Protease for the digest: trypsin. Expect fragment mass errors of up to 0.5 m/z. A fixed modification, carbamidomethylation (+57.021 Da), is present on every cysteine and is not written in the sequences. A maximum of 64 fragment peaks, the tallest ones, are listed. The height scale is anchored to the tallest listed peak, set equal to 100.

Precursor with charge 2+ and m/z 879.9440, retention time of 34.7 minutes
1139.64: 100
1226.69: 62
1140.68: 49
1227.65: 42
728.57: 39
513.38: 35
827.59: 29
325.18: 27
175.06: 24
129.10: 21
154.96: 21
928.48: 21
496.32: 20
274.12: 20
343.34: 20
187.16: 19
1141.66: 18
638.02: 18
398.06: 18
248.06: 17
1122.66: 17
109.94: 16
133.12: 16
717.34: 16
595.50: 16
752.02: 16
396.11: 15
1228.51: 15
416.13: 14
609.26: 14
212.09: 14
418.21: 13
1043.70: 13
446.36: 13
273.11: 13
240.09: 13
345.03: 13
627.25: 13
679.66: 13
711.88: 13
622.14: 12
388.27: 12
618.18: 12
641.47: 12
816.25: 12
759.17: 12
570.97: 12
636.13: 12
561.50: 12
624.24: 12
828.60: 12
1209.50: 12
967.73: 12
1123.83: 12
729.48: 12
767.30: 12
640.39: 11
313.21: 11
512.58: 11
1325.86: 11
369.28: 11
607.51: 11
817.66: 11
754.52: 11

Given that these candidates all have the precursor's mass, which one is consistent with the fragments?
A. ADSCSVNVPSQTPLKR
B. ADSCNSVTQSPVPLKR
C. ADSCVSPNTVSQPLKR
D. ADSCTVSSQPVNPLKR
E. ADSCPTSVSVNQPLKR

The answer is C. Matches (b and y ions) = 7 for A, 6 for B, 13 for C, 7 for D and 8 for E.

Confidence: 0.99
Fragment annotation: y1 (175.06); b2 (187.16); b3 (274.12); b4-18 (416.13); y4-17 (496.32); y4 (513.38); y5 (641.47); b7 (717.34); y6 (728.57); y6 iso1 (729.48); y7 (827.59); y7 iso1 (828.60); y8 (928.48); y10-17 (1122.66); y10-17 iso1 (1123.83); y10 (1139.64); y10 iso1 (1140.68); y11 (1226.69); y11 iso1 (1227.65); y12 (1325.86)